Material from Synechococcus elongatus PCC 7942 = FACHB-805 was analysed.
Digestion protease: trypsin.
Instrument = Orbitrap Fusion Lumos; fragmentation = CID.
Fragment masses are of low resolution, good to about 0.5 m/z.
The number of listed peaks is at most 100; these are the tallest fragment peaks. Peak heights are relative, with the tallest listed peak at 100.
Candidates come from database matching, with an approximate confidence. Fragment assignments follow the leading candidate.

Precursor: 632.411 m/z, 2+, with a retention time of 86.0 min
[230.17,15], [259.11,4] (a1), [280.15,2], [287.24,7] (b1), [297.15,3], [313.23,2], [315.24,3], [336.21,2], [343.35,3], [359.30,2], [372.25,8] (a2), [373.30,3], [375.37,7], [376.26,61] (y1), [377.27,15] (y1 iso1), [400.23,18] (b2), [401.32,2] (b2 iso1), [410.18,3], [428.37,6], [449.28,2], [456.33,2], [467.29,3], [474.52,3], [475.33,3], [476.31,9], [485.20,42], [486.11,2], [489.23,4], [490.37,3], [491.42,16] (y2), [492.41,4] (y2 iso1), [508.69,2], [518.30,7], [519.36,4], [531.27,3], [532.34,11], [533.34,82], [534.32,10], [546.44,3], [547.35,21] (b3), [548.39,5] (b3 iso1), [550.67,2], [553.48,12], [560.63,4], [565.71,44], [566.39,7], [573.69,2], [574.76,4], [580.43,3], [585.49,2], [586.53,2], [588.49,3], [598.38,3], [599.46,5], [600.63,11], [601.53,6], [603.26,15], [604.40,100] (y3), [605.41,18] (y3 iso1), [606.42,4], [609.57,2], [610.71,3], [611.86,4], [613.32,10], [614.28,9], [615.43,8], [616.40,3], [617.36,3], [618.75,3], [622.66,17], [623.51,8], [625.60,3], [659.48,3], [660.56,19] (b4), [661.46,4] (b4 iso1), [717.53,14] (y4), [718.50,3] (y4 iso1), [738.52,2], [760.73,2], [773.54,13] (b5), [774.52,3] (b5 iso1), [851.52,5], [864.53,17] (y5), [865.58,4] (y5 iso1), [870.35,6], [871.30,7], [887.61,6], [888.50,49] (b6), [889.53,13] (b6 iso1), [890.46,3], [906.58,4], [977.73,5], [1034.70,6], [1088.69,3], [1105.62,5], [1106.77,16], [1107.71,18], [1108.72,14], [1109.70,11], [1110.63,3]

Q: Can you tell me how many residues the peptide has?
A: 7 residues.

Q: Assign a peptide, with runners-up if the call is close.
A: [TMT6plex]-GLFIIDK[TMT6plex] 0.90

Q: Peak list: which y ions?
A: y1, y2, y3, y4 and y5.

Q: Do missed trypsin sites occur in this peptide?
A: The peptide contains none.

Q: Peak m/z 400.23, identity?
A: Identity of m/z 400.23: b2 - the first 2 residues (GL), charge 1+.